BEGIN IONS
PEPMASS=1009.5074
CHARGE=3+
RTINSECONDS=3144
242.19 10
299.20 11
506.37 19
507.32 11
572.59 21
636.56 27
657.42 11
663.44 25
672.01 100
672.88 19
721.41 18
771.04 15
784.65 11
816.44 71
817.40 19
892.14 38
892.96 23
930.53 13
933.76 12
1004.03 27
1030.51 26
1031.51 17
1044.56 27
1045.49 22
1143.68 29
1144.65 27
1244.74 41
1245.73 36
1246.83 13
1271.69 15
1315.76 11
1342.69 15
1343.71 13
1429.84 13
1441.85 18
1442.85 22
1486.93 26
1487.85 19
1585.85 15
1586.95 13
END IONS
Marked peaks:
- y4, 506.37
- b10(2+) or y10(2+), 572.59
- b11(2+), 636.56
- b12(2+), 672.01
- b13(2+), 721.41
- b14(2+), 771.04
- y15-H2O(2+), 784.65
- y7, 816.44
- y7 13C, 817.40
- b17(2+), 892.14
- b18-H2O(2+) or y18-H2O(2+), 933.76
- b9, 1030.51
- b9 13C, 1031.51
- y9, 1044.56
- y9 13C, 1045.49
- y10, 1143.68
- y11, 1244.74
- y11 13C, 1245.73
- b11, 1271.69
- y12, 1315.76
- b12, 1342.69
- b12 13C, 1343.71
- y13, 1429.84
- b13, 1441.85
- y14, 1486.93
- y14 13C, 1487.85
- y15, 1585.85
- y15 13C, 1586.95
Likeliest peptide: AERDNEESVIQAVVGNATVDIPNVMVEK - 0.90
Modified residues: none | Cleavages seen: 12 of 27 | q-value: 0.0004 | Protein: Trigger factor (tig, B8I8F4) | Residues: 283-310 | Organism: Ruminiclostridium cellulolyticum | Precursor neutral mass: 3025.500 Da | Order not fixed by the main ion series: A1-V9, I10-Q11, D20-I21, P22-V24, M25-K28

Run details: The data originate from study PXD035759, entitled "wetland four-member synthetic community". The proteins underwent trypsin digestion. Which instrument and fragmentation? LTQ Orbitrap Elite and HCD. Low-resolution MS/MS; allow 0.5 m/z on fragment masses.